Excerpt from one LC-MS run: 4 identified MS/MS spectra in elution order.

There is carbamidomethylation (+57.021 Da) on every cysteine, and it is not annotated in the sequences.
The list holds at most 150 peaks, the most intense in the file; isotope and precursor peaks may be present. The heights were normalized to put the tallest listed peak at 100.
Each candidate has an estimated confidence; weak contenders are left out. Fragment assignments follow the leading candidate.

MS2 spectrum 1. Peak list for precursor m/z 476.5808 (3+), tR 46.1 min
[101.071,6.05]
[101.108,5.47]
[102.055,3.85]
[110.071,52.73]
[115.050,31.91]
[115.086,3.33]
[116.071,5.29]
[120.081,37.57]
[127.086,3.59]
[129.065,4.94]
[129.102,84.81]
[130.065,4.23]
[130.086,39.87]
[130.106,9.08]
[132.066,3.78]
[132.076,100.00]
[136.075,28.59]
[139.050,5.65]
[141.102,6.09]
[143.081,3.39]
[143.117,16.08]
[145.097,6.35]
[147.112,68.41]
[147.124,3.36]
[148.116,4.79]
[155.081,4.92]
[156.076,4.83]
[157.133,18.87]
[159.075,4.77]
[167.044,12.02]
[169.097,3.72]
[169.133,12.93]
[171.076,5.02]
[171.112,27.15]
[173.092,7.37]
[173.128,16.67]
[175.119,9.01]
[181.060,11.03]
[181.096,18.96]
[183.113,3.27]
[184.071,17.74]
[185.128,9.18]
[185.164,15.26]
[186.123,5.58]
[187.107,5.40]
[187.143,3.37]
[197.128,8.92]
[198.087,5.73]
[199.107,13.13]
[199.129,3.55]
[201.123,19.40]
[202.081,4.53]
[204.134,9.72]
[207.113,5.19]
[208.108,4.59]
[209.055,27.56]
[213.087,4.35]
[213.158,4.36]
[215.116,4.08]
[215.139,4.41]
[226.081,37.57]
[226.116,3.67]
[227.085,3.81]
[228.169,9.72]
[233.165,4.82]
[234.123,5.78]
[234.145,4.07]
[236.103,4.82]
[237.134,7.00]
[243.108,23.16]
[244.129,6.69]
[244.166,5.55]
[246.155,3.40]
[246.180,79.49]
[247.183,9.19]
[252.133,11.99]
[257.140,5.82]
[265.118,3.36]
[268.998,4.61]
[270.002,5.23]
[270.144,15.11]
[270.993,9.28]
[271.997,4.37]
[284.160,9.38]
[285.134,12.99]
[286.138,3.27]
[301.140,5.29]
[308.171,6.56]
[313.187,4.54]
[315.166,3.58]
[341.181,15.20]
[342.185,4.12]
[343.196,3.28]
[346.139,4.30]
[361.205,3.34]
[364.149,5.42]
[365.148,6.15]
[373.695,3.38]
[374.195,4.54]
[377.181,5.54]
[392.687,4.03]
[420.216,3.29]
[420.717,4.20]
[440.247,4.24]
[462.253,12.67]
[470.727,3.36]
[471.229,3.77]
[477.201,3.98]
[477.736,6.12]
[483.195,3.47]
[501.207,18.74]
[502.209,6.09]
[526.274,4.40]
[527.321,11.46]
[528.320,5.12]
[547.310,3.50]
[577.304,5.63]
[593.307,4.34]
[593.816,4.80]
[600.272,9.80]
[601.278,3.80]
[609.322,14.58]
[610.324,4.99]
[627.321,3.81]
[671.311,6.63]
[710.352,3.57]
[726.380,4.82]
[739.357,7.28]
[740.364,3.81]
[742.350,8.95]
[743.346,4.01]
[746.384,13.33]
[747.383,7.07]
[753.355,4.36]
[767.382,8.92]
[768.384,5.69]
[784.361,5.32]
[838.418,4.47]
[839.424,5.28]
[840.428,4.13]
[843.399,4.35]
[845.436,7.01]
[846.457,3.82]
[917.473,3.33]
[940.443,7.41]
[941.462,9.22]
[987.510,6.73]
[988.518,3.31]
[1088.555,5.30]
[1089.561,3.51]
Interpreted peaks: 147.112 (y1 +K), 246.180 (y2 +V), 361.205 (y3 +D), 462.253 (y4 +T), 609.322 (y5 +F), 746.384 (y6 +H), 373.695 (y6^2), 845.436 (y7 +V), 987.510 (y9 +AA), 1088.555 (y10 +T), 593.307 (y11^2 +P), 243.108 (b2 +NQ), 129.102 (y1-H2O), 130.086 (y1-NH3), 228.169 (y2-H2O), 343.196 (y3-H2O), 226.081 (b2-NH3), 215.116 (a2), 226.116 (internal-TAA-H2O), 244.129 (internal-TAA), 252.133 (internal-PTA-H2O), 270.144 (internal-PTA), 308.171 (internal-AVH), 341.181 (internal-PTAA), 346.139 (internal-FTD-H2O), 364.149 (internal-FTD), 440.247 (internal-PTAAV), 501.207 (internal-HFTD), 577.304 (internal-PTAAVH), 101.071 (imm. Q), 101.108 (imm. K), 110.071 (imm. H), 120.081 (imm. F), 130.106 (y1-H2O M+1), 148.116 (y1 M+1), 227.085 (b2-NH3 M+1), 247.183 (y2 M+1), 342.185 (internal-PTAA M+1), 502.209 (internal-HFTD M+1), 610.324 (y5 M+1), 747.383 (y6 M+1), 988.518 (y9 M+1), 1089.561 (y10 M+1)
Match: NQPTAAVHFTDVK - 99%
Monoisotopic mass: 1426.7205 Da | Precursor mass error: +0.1 ppm | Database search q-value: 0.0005 | Measured neutral mass: 1426.721 Da | Order taken from the database: N1-Q2

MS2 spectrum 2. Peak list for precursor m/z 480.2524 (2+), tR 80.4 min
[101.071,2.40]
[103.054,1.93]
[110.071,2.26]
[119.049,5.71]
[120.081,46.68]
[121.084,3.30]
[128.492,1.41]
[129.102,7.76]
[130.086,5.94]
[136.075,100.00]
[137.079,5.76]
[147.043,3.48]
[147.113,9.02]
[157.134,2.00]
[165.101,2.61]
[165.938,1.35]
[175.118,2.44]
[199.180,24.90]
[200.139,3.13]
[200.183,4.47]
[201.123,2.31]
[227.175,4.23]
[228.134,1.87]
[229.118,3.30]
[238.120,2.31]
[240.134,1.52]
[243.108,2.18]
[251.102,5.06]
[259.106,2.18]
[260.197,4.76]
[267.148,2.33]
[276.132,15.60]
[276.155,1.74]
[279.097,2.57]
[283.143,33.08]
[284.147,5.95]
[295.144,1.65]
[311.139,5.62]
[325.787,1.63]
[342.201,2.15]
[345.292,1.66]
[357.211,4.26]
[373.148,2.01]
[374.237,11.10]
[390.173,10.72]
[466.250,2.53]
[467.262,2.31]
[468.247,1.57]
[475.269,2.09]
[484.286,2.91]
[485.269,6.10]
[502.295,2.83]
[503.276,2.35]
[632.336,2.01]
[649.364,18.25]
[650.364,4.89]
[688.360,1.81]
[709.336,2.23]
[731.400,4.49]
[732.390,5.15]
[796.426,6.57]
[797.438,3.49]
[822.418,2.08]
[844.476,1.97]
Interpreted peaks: 147.113 (y1 +K), 260.197 (y2 +L), 374.237 (y3 +N), 502.295 (y4 +Q), 649.364 (y5 +F), 796.426 (y6 +F), 311.139 (b2 +YF), 129.102 (y1-H2O), 130.086 (y1-NH3), 357.211 (y3-NH3), 484.286 (y4-H2O), 485.269 (y4-NH3), 632.336 (y5-NH3), 283.143 (a2), 200.139 (internal-NL-CO), 228.134 (internal-NL), 243.108 (internal-QN), 267.148 (internal-FF-CO), 276.132 (internal-FQ), 295.144 (internal-FF), 390.173 (internal-FQN), 101.071 (imm. Q), 120.081 (imm. F), 136.075 (imm. Y), 121.084 (imm. F M+1), 137.079 (imm. Y M+1), 284.147 (a2 M+1), 650.364 (y5 M+1)
Match: YFFQNLK - 99%
Monoisotopic mass: 958.4913 Da | Precursor mass error: -1.0 ppm | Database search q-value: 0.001 | Protein match: Guanine nucleotide-binding protein subunit alpha (DASC09_032840, A0AAV5QMT7) | Measured neutral mass: 958.490 Da | Order taken from the database: none

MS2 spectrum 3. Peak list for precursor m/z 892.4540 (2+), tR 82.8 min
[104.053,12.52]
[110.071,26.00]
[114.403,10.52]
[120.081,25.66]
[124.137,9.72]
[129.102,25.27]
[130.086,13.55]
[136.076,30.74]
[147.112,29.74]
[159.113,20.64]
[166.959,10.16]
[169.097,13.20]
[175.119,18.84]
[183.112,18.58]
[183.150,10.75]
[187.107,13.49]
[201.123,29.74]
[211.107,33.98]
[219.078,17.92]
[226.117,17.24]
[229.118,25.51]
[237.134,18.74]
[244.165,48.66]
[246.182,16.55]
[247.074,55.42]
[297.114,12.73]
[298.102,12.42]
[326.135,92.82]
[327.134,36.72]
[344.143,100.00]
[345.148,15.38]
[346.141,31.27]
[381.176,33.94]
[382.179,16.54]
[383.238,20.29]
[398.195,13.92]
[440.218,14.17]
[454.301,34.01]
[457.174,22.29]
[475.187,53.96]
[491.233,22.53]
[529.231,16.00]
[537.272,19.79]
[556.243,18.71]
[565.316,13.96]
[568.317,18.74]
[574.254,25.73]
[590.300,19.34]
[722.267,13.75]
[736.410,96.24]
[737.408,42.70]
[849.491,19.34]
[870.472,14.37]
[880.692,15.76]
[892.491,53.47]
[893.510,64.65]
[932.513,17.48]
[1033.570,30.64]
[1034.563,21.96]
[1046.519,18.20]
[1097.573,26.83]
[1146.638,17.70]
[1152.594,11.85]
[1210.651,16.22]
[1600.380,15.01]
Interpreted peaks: 147.112 (y1 +K), 246.182 (y2 +V), 383.238 (y3 +H), 568.317 (y5 +GQ), 736.410 (y7 +PA), 849.491 (y8 +L), 1097.573 (y10 +TM(ox)), 1210.651 (y11 +I), 229.118 (b2 +EV), 344.143 (b3 +D), 475.187 (b4 +M), 574.254 (b5 +V), 129.102 (y1-H2O), 130.086 (y1-NH3), 1033.570 (y10-CH4SO), 211.107 (b2-H2O), 326.135 (b3-H2O), 457.174 (b4-H2O), 556.243 (b5-H2O), 1152.594 (b11-CH4SO), 201.123 (a2), 169.097 (internal-PA), 219.078 (internal-DM-CO), 226.117 (internal-PAG), 237.134 (internal-HV), 247.074 (internal-DM), 346.141 (internal-VDM), 491.233 (internal-PAGQH), 590.300 (internal-PAGQHV), 104.053 (imm. M), 110.071 (imm. H), 345.148 (b3 M+1), 737.408 (y7 M+1)
Match: EVDMVITM(ox)LPAGQHVK - 99%
Monoisotopic mass: 1782.9008 Da | Precursor mass error: -4.1 ppm | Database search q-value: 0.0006 | Measured neutral mass: 1782.893 Da | Order taken from the database: E1-V2, T7-M8, P10-A11, G12-Q13

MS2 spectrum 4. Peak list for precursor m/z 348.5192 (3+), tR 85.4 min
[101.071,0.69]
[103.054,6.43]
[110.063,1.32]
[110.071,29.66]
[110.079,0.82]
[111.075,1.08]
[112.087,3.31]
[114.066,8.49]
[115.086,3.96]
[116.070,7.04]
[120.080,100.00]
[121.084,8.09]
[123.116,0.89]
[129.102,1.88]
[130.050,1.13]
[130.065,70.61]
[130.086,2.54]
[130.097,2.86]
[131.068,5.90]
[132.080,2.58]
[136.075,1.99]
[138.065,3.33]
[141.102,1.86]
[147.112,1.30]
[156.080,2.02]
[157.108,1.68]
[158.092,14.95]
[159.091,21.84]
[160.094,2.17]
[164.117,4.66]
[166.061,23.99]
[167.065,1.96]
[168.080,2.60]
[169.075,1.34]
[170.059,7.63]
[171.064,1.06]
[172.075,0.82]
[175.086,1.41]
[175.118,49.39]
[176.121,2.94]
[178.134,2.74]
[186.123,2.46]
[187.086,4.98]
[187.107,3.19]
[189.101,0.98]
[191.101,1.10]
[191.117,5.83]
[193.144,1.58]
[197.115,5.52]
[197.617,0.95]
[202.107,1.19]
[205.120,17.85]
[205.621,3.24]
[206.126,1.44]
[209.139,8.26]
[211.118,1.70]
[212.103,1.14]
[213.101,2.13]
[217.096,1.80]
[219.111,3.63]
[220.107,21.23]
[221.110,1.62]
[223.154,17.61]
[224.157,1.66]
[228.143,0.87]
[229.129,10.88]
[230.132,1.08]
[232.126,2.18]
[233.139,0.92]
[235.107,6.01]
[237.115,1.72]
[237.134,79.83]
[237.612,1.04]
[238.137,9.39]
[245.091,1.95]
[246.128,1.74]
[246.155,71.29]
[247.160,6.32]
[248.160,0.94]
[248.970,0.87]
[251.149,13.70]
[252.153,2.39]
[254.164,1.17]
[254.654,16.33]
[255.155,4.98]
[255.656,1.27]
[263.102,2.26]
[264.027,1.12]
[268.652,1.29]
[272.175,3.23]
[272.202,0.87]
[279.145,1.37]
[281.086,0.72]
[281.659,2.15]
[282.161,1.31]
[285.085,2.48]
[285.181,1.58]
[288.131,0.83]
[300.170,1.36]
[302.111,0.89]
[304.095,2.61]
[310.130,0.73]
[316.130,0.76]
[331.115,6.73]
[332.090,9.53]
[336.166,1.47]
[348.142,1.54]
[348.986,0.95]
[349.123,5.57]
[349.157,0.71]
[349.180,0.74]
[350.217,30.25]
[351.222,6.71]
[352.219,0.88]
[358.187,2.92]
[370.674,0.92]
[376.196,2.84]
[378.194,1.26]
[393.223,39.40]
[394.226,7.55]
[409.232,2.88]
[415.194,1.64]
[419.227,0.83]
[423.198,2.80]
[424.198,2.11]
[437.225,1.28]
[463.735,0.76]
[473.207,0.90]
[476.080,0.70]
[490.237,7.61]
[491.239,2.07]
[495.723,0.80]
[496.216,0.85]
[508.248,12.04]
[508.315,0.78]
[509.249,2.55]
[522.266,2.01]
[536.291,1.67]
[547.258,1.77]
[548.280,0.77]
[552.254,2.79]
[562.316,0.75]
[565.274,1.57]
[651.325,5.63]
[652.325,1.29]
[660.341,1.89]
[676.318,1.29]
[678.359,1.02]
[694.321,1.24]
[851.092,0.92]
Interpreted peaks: 175.118 (y1 +R), 246.155 (y2 +A), 393.223 (y3 +F), 197.115 (y3^2), 508.248 (y4 +D), 694.321 (y5 +W), 237.134 (b2 +VH), 350.217 (b3 +I), 536.291 (b4 +W), 268.652 (b4^2), 651.325 (b5 +D), 157.108 (y1-H2O), 158.092 (y1-NH3), 228.143 (y2-H2O), 229.129 (y2-NH3), 376.196 (y3-NH3), 490.237 (y4-H2O), 676.318 (y5-H2O), 463.735 (y7-H2O^2), 110.063 (b2-H2O^2), 209.139 (a2), 191.117 (internal-FA-CO), 219.111 (internal-FA), 223.154 (internal-HI-CO), 235.107 (internal-DF-CO), 251.149 (internal-HI), 263.102 (internal-DF), 272.175 (internal-IW-CO), 300.170 (internal-IW), 302.111 (internal-WD), 415.194 (internal-IWD), 437.225 (internal-HIW), 552.254 (internal-HIWD), 110.071 (imm. H), 112.087 (imm. R-NH3), 120.080 (imm. F), 159.091 (imm. W), 111.075 (imm. H M+1), 121.084 (imm. F M+1), 160.094 (imm. W M+1), 176.121 (y1 M+1), 197.617 (y3^2 M+1), 224.157 (internal-HI-CO M+1), 230.132 (y2-NH3 M+1), 238.137 (b2 M+1), 247.160 (y2 M+1), 248.160 (y2 M+2), 252.153 (internal-HI M+1), 351.222 (b3 M+1), 394.226 (y3 M+1), 491.239 (y4-H2O M+1), 509.249 (y4 M+1), 652.325 (b5 M+1)
Match: VHIWDFAR - 99%
Monoisotopic mass: 1042.5348 Da | Precursor mass error: +0.9 ppm | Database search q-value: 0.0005 | Protein match: glutamate--tRNA ligase (DASC09_063410, A0AAV5QWR7) | Measured neutral mass: 1042.536 Da | Order taken from the database: V1-H2

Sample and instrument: For digestion, trypsin was used. Note that the data were acquired on Q Exactive with HCD fragmentation.